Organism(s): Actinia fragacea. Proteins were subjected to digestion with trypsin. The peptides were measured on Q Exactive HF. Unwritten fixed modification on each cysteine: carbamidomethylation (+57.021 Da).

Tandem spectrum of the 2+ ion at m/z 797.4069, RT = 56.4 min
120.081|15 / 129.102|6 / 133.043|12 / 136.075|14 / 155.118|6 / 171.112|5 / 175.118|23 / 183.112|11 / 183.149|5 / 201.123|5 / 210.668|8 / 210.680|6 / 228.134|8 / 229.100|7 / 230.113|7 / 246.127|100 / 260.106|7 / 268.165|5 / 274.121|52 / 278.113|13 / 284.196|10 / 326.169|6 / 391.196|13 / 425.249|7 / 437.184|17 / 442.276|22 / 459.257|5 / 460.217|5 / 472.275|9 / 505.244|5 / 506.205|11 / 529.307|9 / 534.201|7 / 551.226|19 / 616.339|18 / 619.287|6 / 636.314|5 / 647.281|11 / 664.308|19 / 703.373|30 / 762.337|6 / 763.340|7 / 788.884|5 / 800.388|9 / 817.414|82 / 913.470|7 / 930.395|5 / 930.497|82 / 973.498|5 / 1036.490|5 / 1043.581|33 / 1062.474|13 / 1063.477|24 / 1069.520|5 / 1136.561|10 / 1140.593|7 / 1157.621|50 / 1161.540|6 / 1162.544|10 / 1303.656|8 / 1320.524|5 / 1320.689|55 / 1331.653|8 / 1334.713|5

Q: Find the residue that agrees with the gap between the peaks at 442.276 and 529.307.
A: The spacing comes out at 87.031. That corresponds to serine (S), residue mass 87.032.

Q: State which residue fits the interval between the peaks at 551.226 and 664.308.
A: The difference is 113.082, which corresponds to leucine or isoleucine (L/I), residue mass 113.084.

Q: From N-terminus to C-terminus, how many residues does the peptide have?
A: 14 residues in total.

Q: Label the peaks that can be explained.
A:
a1: 133.043
imm. Y: 136.075
internal AV: 171.112
y1: 175.118
internal NL: 228.134
a2: 246.127
internal PAV: 268.165
b2: 274.121
internal YN: 278.113
internal IYN: 391.196
y4-NH3: 425.249
b3: 437.184
y4: 442.276
y5: 529.307
b4-NH3: 534.201
b4: 551.226
y6: 616.339
a5: 636.314
b5-NH3: 647.281
b5: 664.308
y7: 703.373
precursor-NH3^2: 788.884
y8-NH3: 800.388
y8: 817.414
y9-NH3: 913.470
y9: 930.497
y10: 1043.581
y11-NH3: 1140.593
y11: 1157.621
y12-NH3: 1303.656
y12: 1320.689

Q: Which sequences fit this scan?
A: CIYNLLNSSSPAVR 99%

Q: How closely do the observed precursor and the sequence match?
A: Theory gives m/z 797.4063; the error is then +0.7 ppm.

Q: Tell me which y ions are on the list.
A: y1, y4, y5, y6, y7, y8, y9, y10, y11 and y12.

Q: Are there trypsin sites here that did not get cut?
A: Missed sites: 0.